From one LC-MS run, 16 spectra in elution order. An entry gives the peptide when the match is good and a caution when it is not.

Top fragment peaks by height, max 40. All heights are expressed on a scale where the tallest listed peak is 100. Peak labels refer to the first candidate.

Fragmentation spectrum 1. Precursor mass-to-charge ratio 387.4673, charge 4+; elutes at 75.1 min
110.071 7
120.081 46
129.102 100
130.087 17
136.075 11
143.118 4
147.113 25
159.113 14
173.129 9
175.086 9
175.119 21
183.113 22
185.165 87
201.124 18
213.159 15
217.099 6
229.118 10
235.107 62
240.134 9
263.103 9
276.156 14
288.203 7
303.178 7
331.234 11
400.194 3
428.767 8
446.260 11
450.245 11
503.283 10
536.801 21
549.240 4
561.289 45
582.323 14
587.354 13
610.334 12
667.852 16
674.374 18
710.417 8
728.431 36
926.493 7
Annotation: [(147.113, "y1+ +K"), (331.234, "y3+ +AL"), (446.260, "y4+ +D"), (503.283, "y5+ +G"), (728.431, "y7+ +PK"), (428.767, "y8++ +K"), (536.801, "y10++ +SE"), (610.334, "y11++ +F"), (667.852, "y12++ +D"), (213.159, "b2+ +VI"), (129.102, "y1-H2O+"), (130.087, "y1-NH3+"), (710.417, "y7-H2O+"), (185.165, "a2+"), (201.124, "ID-CO internal"), (217.099, "FS-H2O internal"), (229.118, "ID internal"), (235.107, "FS internal"), (263.103, "DF internal"), (582.323, "PKGDAL internal"), (120.081, "Imm-F")]
Top candidate: VIDFSEKPKGDALK (firm)
Modifications: none; Bond coverage: 9 of 13; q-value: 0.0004; Observed mass: 1545.840 Da

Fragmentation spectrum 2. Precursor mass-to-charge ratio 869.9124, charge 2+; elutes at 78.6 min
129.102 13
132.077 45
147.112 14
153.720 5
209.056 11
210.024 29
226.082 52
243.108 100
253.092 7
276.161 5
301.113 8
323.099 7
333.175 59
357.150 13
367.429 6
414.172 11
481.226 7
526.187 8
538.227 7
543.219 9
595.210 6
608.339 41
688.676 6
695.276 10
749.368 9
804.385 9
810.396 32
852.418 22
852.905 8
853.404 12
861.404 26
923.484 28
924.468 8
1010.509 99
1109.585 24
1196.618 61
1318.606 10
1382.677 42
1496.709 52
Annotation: [(147.112, "y1+ +K"), (333.175, "y3+ +GE"), (608.339, "y5+ +FK"), (810.396, "y7+ +SD"), (923.484, "y8+ +L"), (1010.509, "y9+ +S"), (1109.585, "y10+ +V"), (1196.618, "y11+ +S"), (1382.677, "y13+ +GE"), (1496.709, "y14+ +N"), (243.108, "b2+ +NQ"), (357.150, "b3+ +N"), (414.172, "b4+ +G"), (543.219, "b5+ +E"), (129.102, "y1-H2O+"), (804.385, "y15-NH3++"), (226.082, "b2-NH3+"), (526.187, "b5-NH3+"), (861.404, "precursor-NH3++"), (301.113, "NGE internal")]
Top candidate: NQNGESVSLSDFKGEK (firm)
Modifications: none; Bond coverage: 11 of 15; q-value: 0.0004; Observed mass: 1737.810 Da

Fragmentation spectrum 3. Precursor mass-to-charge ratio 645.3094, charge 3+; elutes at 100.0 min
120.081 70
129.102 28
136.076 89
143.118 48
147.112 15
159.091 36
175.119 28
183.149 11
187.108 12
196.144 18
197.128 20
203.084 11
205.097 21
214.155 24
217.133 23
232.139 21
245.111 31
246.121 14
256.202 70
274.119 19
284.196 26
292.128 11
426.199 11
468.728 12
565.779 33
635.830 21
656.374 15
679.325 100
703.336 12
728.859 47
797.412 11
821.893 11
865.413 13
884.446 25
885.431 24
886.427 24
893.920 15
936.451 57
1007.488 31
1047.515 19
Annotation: [(175.119, "y1+ +R"), (656.374, "y6+"), (679.325, "y13++"), (728.859, "y14++ +V"), (821.893, "y15++ +W"), (865.413, "y16++ +S"), (893.920, "y17++ +G"), (205.097, "b2+ +FG"), (292.128, "b3+ +S"), (274.119, "b3-H2O+"), (120.081, "Imm-F"), (159.091, "Imm-W")]
Top candidate: FGSWVGSDRDGNPSVTPR (good)
Modifications: none; Bond coverage: 7 of 17; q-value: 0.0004; Observed mass: 1932.906 Da

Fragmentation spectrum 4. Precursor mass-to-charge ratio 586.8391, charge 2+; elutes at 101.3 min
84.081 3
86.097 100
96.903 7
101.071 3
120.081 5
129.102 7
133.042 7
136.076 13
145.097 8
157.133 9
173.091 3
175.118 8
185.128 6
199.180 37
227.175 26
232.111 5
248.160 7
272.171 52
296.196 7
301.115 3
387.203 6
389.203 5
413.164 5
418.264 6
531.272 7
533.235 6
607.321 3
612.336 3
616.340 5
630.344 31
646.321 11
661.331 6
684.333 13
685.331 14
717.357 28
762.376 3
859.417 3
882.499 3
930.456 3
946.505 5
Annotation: [(661.331, "y7+"), (762.376, "y8+ +T"), (946.505, "y10+ +LA"), (227.175, "b2+ +LI"), (129.102, "y1-H2O+"), (882.499, "y10-CH4SO+"), (199.180, "a2+"), (84.081, "Imm-K-NH3"), (86.097, "Imm-L/I")]
Top candidate: LILATGGPGM[+15.9949]VK (good)
Modifications: oxidation on M10; Bond coverage: 3 of 11; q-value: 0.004; From protein: Aldehyde-alcohol dehydrogenase (Osc7112_5389, K9VR00); Observed mass: 1171.664 Da

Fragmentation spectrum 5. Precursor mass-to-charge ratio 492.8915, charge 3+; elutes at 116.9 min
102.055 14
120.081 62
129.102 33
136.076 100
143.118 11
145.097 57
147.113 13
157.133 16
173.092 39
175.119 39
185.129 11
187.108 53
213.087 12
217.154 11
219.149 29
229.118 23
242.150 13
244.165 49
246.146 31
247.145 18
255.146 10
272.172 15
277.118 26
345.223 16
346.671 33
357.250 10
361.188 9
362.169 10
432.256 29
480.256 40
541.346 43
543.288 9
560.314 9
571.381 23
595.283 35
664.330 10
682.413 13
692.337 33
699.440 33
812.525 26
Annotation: [(175.119, "y1+ +R"), (480.256, "y4+ +GTF"), (595.283, "y5+ +D"), (692.337, "y6+ +P"), (346.671, "y6++"), (242.150, "IAG internal"), (120.081, "Imm-F"), (136.076, "Imm-Y")]
Top candidate: YGC[+57.0215]IAGYPDGTFR (good)
Modifications: carbamidomethylation on C3; Bond coverage: 4 of 12; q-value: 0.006; Observed mass: 1475.653 Da

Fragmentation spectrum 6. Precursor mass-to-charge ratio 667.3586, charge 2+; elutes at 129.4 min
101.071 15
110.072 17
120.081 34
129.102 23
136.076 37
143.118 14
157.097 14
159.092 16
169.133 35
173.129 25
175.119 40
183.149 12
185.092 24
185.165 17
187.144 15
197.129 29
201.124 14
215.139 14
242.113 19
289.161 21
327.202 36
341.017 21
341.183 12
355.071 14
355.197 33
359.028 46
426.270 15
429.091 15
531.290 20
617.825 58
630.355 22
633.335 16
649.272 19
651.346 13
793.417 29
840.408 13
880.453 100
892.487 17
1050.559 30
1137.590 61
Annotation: [(175.119, "y1+ +R"), (289.161, "y2+ +N"), (531.290, "y4+ +LE"), (630.355, "y5+ +V"), (793.417, "y6+ +Y"), (880.453, "y7+ +S"), (1050.559, "y9+ +GI"), (1137.590, "y10+ +S"), (617.825, "y11++ +P"), (197.129, "b2+ +VP"), (341.183, "b4+ +SG"), (169.133, "a2+"), (157.097, "PS-CO internal"), (173.129, "IS-CO internal"), (185.092, "PS internal"), (201.124, "IS internal"), (242.113, "PSG internal"), (355.197, "PSGI internal"), (136.076, "Imm-Y")]
Top candidate: VPSGISYVLENR (firm)
Modifications: none; Bond coverage: 10 of 11; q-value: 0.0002; Observed mass: 1332.703 Da

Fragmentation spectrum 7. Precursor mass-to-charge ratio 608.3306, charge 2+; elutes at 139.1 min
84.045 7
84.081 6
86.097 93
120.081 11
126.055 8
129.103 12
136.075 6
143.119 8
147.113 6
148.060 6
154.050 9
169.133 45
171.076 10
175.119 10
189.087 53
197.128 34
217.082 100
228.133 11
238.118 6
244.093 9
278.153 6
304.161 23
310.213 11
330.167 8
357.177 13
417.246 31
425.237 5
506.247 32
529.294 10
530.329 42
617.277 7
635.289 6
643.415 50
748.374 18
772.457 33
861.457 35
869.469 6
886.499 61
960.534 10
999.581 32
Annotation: [(147.113, "y1+ +K"), (278.153, "y2+ +M"), (506.247, "y4+ +PM"), (635.289, "y5+ +E"), (748.374, "y6+ +L"), (861.457, "y7+ +L"), (960.534, "y8+ +V"), (529.294, "y9++ +P"), (129.103, "y1-H2O+"), (617.277, "y5-H2O+"), (238.118, "b3-H2O+"), (228.133, "a3+"), (310.213, "PVL internal"), (84.045, "Imm-E-H2O"), (84.081, "Imm-K-NH3"), (86.097, "Imm-L/I")]
Top candidate: ASPVLLEPMMK (fair); alternatively ASPVILEPMMK (speculative)
Observed mass: 1214.647 Da

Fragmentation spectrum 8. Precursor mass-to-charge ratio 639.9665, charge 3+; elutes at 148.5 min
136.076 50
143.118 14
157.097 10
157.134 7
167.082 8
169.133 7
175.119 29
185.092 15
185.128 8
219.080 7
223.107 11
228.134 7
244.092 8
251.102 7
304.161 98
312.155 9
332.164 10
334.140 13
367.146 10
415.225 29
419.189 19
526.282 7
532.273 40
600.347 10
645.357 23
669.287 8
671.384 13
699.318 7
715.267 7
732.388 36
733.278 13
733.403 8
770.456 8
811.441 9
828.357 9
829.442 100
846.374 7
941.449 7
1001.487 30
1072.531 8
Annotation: [(175.119, "y1+ +R"), (304.161, "y2+ +E"), (419.189, "y3+ +D"), (532.273, "y4+ +L"), (645.357, "y5+ +I"), (732.388, "y6+ +S"), (829.442, "y7+ +P"), (415.225, "y7++"), (1001.487, "y9+ +GD"), (1072.531, "y10+ +A"), (251.102, "b2+ +YS"), (846.374, "b7+"), (334.140, "b3-H2O+"), (669.287, "b6-CH4SO+"), (828.357, "b7-H2O+"), (223.107, "a2+"), (157.097, "PS-CO internal"), (157.134, "LA-CO internal"), (167.082, "PS-H2O internal"), (185.092, "PS internal"), (185.128, "LA internal"), (219.080, "AM[+15.9949] internal"), (244.092, "AGD internal"), (332.164, "AM[+15.9949]L internal"), (136.076, "Imm-Y")]
Top candidate: YSTYAM[+15.9949]LAGDPSILDER (firm)
Modifications: oxidation on M6; Bond coverage: 10 of 16; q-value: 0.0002; Observed mass: 1916.878 Da

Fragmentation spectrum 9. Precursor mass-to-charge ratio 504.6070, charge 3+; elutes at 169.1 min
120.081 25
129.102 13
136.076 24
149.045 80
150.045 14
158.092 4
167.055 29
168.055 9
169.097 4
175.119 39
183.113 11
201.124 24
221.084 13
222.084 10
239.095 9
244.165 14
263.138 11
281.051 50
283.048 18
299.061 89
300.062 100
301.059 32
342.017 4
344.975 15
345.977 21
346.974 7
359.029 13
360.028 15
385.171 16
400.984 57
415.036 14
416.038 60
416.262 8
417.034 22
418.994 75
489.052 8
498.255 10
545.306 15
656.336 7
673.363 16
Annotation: [(175.119, "y1+ +R"), (416.262, "y3+ +LQ"), (545.306, "y4+ +E"), (673.363, "y5+ +Q"), (498.255, "b5+"), (158.092, "y1-NH3+"), (656.336, "y5-NH3+"), (201.124, "a2+")]
Top candidate: EVPATDILQELQR (good)
Modifications: none; Bond coverage: 5 of 12; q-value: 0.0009; Observed mass: 1510.799 Da

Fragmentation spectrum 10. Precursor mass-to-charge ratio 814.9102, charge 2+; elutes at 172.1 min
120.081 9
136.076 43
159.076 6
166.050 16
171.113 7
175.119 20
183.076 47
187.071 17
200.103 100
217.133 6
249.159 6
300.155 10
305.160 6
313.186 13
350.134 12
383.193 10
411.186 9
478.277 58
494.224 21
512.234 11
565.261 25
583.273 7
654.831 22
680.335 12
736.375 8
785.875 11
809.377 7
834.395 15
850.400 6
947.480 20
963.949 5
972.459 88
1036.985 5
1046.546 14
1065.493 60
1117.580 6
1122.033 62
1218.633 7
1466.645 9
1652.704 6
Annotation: [(834.395, "y8+"), (947.480, "y9+ +I"), (1046.546, "y10+ +V"), (1117.580, "y11+ +A"), (1218.633, "y12+ +T"), (411.186, "b4+"), (512.234, "b5+ +T"), (583.273, "b6+ +A"), (494.224, "b5-H2O+"), (565.261, "b6-H2O+"), (383.193, "a4+")]
Top candidate: [-17.0265]-QDAITAVINSSDVQGK (fair); alternatively [-17.0265]-QADITAVINSSDVQGK (speculative)
Observed mass: 1627.806 Da
Probable co-eluting peptide: AQLGEPFEFDRETLESDGVFR (3+), giving y1+ 175.119, b2+ 200.103, b3+ 313.186, y4+ 478.277, y6+ 680.335, y7+ 809.377

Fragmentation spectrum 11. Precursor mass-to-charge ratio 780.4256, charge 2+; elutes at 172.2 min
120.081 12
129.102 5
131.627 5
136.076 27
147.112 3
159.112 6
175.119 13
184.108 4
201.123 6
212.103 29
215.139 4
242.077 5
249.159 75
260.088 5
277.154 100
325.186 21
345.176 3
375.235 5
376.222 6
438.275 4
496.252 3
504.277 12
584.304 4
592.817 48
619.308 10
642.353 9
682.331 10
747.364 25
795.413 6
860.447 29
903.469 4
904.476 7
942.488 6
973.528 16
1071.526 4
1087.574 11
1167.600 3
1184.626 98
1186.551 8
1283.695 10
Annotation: [(175.119, "y1+ +R"), (375.235, "y3+ +SL"), (504.277, "y4+ +E"), (619.308, "y5+ +D"), (747.364, "y6+ +Q"), (860.447, "y7+ +L"), (973.528, "y8+ +L"), (1087.574, "y9+ +N"), (1184.626, "y10+ +P"), (592.817, "y10++"), (1283.695, "y11+ +V"), (642.353, "y11++"), (277.154, "b2+ +LY"), (376.222, "b3+ +V"), (584.304, "y10-NH3++"), (1167.600, "b10-H2O+"), (249.159, "a2+"), (184.108, "PN-CO internal"), (201.123, "SL internal"), (212.103, "PN internal"), (325.186, "PNL internal"), (136.076, "Imm-Y")]
Top candidate: LYVPNLLQDESLR (firm)
Modifications: none; Bond coverage: 10 of 12; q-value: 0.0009; Observed mass: 1558.837 Da

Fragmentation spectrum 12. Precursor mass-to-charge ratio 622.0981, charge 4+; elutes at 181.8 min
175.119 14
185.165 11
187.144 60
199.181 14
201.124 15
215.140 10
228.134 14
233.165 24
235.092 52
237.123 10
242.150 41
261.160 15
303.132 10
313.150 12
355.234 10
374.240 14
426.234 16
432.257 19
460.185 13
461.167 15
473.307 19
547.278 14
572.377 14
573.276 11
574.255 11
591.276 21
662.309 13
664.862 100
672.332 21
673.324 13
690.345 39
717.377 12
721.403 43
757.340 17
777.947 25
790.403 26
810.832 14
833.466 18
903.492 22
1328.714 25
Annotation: [(175.119, "y1+ +R"), (432.257, "y3+ +KE"), (547.278, "y4+ +D"), (662.309, "y5+ +D"), (790.403, "y6+ +K"), (903.492, "y7+ +I"), (1328.714, "y11+"), (664.862, "y11++"), (721.403, "y12++ +L"), (777.947, "y13++ +I"), (591.276, "b5+"), (690.345, "b6+ +V"), (833.466, "y14-NH3++"), (460.185, "b4-H2O+"), (461.167, "b4-NH3+"), (574.255, "b5-NH3+"), (672.332, "b6-H2O+"), (673.324, "b6-NH3+"), (228.134, "NL internal"), (242.150, "IQ internal"), (313.150, "PTN internal"), (355.234, "IQI internal"), (426.234, "LPTN internal")]
Top candidate: QYADIVIQILPTNLIKDDKER (firm)
Modifications: none; Bond coverage: 11 of 20; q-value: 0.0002; Observed mass: 2484.363 Da

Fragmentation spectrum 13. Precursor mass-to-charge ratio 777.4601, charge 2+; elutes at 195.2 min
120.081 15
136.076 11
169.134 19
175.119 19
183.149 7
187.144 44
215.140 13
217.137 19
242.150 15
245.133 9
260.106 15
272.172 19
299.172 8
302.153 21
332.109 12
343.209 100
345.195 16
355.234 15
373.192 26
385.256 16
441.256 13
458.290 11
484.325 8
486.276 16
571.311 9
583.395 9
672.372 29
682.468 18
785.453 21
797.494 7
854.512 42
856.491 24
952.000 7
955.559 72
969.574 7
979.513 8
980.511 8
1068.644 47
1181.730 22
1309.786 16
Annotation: [(175.119, "y1+ +R"), (272.172, "y2+ +P"), (385.256, "y3+ +L"), (484.325, "y4+ +V"), (583.395, "y5+ +V"), (682.468, "y6+ +V"), (797.494, "y7+ +D"), (854.512, "y8+ +G"), (955.559, "y9+ +T"), (1068.644, "y10+ +L"), (1181.730, "y11+ +L"), (1309.786, "y13+ +GA"), (245.133, "b2+ +LM"), (302.153, "b3+ +G"), (373.192, "b4+ +A"), (486.276, "b5+ +L"), (217.137, "a2+"), (345.195, "a4+"), (187.144, "LT-CO internal"), (215.140, "LT internal"), (242.150, "GAL internal"), (260.106, "MGA internal"), (355.234, "GALL internal")]
Top candidate: LMGALLTGDVVVLPR (firm)
Modifications: none; Bond coverage: 13 of 14; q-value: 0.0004; Observed mass: 1552.906 Da

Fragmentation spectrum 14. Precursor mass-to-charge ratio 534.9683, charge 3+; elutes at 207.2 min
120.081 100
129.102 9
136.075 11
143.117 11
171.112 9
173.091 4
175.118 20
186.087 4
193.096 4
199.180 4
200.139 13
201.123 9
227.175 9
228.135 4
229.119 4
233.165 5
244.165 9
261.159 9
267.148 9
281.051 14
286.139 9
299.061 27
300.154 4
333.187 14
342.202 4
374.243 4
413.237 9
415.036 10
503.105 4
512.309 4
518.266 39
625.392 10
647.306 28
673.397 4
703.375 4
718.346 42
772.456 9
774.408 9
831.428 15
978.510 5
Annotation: [(175.118, "y1+ +R"), (333.187, "y3+ +GT"), (518.266, "y5+ +GQ"), (647.306, "y6+ +E"), (718.346, "y7+ +A"), (831.428, "y8+ +L"), (171.112, "b2+ +VA"), (286.139, "b3+ +D"), (512.309, "b5+ +IL"), (625.392, "b6+ +L"), (772.456, "b7+ +F"), (143.117, "a2+"), (186.087, "GQ internal"), (199.180, "IL-CO internal"), (201.123, "DI-CO internal"), (227.175, "IL internal"), (229.119, "DI internal"), (233.165, "LF-CO internal"), (261.159, "LF internal"), (300.154, "ADI internal"), (342.202, "DIL internal"), (374.243, "LLF internal"), (413.237, "ADIL internal"), (120.081, "Imm-F")]
Top candidate: VADILLFLAEGQGTR (firm)
Modifications: none; Bond coverage: 10 of 14; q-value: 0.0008; Observed mass: 1601.883 Da

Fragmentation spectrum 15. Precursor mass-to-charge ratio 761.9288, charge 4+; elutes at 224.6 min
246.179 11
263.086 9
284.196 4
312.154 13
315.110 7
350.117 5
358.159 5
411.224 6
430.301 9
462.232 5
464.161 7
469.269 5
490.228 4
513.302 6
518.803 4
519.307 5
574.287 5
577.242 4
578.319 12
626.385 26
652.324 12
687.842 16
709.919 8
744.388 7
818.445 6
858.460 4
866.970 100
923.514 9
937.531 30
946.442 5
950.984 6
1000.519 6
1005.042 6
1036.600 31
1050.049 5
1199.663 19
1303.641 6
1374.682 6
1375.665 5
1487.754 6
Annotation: [(246.179, "y2+ +VK"), (430.301, "y4+ +AI"), (709.919, "y13++"), (818.445, "y15++ +GC[+57.0215]"), (866.970, "y16++ +P"), (578.319, "y16+++"), (923.514, "y17++ +I"), (1005.042, "y18++ +Y"), (513.302, "b5+"), (626.385, "b6+ +I"), (937.531, "b9+ +PVD"), (469.269, "b9++"), (1036.600, "b10+ +V"), (518.803, "b10++"), (1199.663, "b11+ +Y"), (858.460, "y16-NH3++"), (284.196, "AIV internal"), (312.154, "PVD internal"), (315.110, "PGC[+57.0215] internal"), (411.224, "PVDV internal"), (574.287, "PVDVY internal"), (519.307, "b10++ isotope")]
Top candidate: GVDKLIPVDVYIPGC[+57.0215]PPRPEAIIDAIVK (good)
Modifications: carbamidomethylation on C15; Bond coverage: 10 of 27; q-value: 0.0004; Observed mass: 3043.686 Da

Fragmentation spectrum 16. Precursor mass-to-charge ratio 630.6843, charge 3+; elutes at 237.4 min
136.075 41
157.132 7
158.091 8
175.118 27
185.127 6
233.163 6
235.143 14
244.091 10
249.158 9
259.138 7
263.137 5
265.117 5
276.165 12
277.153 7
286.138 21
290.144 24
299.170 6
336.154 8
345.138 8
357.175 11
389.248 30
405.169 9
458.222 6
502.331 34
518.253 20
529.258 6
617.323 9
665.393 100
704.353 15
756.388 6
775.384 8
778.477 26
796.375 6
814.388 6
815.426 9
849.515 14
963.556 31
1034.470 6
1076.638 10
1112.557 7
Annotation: [(175.118, "y1+ +R"), (276.165, "y2+ +T"), (389.248, "y3+ +I"), (502.331, "y4+ +L"), (665.393, "y5+ +Y"), (778.477, "y6+ +I"), (849.515, "y7+ +A"), (963.556, "y8+ +N"), (1076.638, "y9+ +L"), (286.138, "b3+ +GDL"), (357.175, "b4+ +A"), (458.222, "b5+ +T"), (814.388, "b8+ +DQL"), (1112.557, "b11+ +LNA"), (158.091, "y1-NH3+"), (259.138, "y2-NH3+"), (796.375, "b8-H2O+"), (157.132, "LA-CO internal"), (185.127, "LA internal"), (244.091, "DQ internal"), (249.158, "IY-CO internal"), (277.153, "IY internal"), (299.170, "LNA internal"), (345.138, "TDQ internal"), (136.075, "Imm-Y")]
Top candidate: GDLATDQLLNAIYLITR (firm)
Modifications: none; Bond coverage: 12 of 16; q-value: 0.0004; Observed mass: 1889.031 Da
Probable co-eluting peptide: YVTYAIFSGDASVLDDR (3+), giving b2+ 263.137, y2+ 290.144, y3+ 405.169, y4+ 518.253, y5+ 617.323, y6+ 704.353, y7+ 775.384, y10+ 1034.470

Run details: The material is from Phormidium sp. OSCR. Peptides were generated by digestion with trypsin. The mass spectrometer used was Q Exactive, with HCD as the fragmentation method.